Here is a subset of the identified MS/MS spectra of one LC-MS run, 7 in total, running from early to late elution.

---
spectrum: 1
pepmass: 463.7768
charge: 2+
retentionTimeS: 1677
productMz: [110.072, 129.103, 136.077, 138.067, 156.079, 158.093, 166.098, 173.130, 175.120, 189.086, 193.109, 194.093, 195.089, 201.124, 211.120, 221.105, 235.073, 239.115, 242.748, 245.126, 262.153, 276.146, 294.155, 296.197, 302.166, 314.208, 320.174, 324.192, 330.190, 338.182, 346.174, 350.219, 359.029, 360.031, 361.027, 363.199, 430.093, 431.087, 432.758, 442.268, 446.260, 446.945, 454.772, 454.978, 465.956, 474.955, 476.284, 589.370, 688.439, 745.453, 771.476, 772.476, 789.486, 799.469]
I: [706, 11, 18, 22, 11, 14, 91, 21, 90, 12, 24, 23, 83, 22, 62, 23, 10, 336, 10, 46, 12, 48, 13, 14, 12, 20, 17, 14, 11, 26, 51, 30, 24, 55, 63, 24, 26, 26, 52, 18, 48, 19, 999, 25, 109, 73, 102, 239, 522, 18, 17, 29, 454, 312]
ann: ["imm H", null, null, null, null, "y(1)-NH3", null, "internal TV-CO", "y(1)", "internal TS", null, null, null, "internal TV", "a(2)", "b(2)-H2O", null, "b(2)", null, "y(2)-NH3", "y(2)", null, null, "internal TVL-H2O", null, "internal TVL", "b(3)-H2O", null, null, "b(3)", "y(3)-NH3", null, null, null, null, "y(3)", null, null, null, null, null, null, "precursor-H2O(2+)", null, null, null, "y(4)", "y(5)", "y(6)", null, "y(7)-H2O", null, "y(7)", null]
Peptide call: HTVLITSR, probability 99%

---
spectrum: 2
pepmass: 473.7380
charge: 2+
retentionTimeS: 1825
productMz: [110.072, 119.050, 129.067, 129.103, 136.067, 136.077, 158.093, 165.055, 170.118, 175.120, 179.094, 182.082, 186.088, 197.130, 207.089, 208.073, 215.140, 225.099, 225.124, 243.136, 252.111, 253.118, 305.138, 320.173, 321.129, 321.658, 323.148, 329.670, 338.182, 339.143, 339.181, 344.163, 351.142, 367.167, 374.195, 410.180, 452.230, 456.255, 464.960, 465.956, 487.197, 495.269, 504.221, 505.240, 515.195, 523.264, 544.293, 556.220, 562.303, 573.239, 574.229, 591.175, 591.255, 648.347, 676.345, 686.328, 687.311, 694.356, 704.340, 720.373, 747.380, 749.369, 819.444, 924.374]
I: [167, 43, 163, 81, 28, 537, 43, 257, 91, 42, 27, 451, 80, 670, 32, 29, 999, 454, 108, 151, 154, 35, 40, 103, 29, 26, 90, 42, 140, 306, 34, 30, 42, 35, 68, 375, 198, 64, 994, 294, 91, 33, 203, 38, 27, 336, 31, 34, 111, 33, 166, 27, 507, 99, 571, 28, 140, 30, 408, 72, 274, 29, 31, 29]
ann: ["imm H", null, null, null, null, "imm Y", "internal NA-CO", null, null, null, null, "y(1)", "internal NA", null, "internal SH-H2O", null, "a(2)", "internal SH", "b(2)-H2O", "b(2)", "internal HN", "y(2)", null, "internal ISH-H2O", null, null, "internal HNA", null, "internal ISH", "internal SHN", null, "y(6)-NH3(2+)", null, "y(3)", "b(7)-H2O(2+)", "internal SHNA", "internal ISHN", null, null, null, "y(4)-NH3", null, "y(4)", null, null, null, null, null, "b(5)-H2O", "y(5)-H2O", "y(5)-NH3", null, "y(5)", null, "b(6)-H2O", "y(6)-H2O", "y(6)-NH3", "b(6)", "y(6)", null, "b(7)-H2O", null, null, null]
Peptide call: EIISHNAY, probability 99%

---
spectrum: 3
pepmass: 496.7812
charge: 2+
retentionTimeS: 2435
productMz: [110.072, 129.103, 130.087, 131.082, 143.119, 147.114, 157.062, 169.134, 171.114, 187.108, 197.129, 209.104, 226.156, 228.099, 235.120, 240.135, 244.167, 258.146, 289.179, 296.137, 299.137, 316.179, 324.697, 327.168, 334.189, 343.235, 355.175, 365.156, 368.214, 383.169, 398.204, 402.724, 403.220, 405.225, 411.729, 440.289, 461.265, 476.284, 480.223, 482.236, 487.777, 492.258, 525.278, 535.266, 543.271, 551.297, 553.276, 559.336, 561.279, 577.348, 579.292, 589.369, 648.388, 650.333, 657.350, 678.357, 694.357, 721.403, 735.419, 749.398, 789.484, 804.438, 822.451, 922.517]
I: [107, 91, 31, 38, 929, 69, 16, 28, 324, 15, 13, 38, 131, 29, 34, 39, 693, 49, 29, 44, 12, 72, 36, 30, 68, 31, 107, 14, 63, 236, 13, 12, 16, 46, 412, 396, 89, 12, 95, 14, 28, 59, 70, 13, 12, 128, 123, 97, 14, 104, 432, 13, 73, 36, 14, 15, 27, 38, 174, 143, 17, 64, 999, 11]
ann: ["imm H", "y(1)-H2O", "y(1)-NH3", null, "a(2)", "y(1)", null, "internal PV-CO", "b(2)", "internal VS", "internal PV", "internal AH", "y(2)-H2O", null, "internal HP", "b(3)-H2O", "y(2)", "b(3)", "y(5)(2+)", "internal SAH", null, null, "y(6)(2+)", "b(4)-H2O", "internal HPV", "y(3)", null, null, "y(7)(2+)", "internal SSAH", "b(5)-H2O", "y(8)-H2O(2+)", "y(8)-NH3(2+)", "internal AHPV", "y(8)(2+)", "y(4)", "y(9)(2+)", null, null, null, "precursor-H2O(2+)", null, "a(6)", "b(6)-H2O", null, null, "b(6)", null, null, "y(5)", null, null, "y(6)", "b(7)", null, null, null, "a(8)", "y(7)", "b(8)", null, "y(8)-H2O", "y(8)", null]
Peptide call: AVSSAHPVPK, probability 99%

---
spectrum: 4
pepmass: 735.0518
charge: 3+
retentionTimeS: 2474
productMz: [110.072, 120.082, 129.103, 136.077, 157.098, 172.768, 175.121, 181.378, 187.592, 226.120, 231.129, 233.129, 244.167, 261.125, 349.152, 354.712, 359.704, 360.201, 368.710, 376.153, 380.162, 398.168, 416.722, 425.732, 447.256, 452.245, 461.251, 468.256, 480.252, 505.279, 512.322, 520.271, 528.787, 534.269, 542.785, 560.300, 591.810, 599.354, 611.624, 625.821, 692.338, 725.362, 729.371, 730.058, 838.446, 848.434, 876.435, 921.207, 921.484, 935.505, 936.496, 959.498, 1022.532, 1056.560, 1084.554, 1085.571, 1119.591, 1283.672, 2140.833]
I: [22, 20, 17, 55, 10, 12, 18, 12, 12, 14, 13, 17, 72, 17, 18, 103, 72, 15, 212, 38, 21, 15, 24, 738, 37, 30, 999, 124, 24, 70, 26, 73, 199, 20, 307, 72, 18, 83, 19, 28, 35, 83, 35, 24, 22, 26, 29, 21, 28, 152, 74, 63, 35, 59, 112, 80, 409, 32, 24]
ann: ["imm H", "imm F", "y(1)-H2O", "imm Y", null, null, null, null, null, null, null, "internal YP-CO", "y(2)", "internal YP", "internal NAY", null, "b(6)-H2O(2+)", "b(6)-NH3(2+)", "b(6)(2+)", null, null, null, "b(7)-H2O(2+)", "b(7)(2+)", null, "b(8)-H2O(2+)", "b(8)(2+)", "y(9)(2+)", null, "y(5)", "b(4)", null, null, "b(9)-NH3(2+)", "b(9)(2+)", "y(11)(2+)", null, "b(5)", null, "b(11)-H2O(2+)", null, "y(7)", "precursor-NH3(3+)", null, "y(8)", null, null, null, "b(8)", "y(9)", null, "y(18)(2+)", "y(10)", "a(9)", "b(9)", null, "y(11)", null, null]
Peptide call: REIISHNAYPSPLGYGGFPK, probability 99%

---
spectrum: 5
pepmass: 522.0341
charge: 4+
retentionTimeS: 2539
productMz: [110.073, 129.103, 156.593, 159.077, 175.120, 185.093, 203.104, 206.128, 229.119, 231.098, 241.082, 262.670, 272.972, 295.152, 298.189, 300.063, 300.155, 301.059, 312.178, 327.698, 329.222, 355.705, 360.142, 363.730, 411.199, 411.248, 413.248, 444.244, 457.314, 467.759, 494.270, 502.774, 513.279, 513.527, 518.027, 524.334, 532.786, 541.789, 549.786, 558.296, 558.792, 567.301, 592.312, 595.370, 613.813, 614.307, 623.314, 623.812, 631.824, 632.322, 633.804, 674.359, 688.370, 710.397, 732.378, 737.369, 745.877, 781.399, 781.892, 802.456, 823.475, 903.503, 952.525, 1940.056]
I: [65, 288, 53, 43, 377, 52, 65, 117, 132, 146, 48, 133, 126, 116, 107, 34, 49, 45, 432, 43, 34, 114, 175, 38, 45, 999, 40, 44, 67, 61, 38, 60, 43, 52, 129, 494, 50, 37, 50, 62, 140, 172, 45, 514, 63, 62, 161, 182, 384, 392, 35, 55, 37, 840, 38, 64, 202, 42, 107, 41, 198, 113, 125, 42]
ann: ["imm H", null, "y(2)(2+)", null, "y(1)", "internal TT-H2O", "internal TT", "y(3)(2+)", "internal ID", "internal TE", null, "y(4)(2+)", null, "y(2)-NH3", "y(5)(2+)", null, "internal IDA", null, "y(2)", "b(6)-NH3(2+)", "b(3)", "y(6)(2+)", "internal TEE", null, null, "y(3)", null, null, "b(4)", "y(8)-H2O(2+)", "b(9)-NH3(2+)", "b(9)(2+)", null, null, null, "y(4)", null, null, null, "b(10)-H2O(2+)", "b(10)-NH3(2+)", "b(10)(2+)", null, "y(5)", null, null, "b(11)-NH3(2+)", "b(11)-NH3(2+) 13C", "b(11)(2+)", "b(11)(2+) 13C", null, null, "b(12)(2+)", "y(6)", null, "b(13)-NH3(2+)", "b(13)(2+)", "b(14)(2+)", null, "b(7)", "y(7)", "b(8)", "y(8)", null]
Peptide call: KSLKVDMTTEEIDALVHR, probability 99%

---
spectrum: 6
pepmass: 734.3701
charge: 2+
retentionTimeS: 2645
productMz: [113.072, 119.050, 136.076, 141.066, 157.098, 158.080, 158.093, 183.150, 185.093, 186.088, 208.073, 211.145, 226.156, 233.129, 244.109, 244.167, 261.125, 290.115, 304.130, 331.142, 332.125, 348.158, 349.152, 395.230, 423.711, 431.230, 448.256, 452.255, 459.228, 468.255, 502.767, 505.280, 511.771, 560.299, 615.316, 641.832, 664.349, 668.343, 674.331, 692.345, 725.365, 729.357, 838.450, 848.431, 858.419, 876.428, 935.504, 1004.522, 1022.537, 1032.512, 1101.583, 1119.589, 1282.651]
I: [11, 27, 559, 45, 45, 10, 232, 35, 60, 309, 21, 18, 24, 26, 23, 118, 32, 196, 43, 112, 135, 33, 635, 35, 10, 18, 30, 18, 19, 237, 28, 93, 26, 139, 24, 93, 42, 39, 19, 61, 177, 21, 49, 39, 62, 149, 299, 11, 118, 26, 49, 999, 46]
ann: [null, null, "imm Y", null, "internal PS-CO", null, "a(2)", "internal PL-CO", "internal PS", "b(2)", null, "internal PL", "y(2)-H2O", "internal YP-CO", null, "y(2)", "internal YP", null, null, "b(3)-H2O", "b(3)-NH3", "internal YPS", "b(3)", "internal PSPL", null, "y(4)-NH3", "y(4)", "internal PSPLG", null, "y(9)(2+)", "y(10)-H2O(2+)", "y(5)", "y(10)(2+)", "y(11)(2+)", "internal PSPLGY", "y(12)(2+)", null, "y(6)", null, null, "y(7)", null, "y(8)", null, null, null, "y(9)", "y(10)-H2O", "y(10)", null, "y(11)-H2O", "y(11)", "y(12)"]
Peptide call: NAYPSPLGYGGFPK, probability 99%

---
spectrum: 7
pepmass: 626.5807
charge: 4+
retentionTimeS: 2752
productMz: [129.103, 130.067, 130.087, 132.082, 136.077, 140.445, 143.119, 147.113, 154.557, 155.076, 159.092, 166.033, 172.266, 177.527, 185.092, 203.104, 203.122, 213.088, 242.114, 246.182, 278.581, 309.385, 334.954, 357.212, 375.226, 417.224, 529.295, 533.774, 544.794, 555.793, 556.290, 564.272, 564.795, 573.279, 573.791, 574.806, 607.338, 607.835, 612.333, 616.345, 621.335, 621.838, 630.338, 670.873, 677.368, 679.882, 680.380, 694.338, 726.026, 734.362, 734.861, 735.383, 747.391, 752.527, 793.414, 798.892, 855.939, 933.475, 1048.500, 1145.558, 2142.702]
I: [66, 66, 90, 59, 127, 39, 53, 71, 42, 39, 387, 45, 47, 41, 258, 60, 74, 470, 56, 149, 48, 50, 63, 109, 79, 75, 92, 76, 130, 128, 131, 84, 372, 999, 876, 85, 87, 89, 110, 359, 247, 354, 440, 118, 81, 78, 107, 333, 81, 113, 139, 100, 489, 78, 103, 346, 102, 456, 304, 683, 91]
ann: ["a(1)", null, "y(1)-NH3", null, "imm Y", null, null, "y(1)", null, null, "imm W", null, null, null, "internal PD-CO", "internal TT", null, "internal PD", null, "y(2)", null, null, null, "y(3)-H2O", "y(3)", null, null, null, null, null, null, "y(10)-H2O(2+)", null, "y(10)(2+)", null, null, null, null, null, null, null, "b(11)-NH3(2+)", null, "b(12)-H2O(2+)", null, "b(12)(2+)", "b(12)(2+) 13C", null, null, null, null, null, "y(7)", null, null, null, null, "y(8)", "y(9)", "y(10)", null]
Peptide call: (+43.01)-IKKPDYVTTGIVPDWGDSIEVK, probability 90%

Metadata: Species of origin: Homo sapiens. Fragmentation was done with HCD.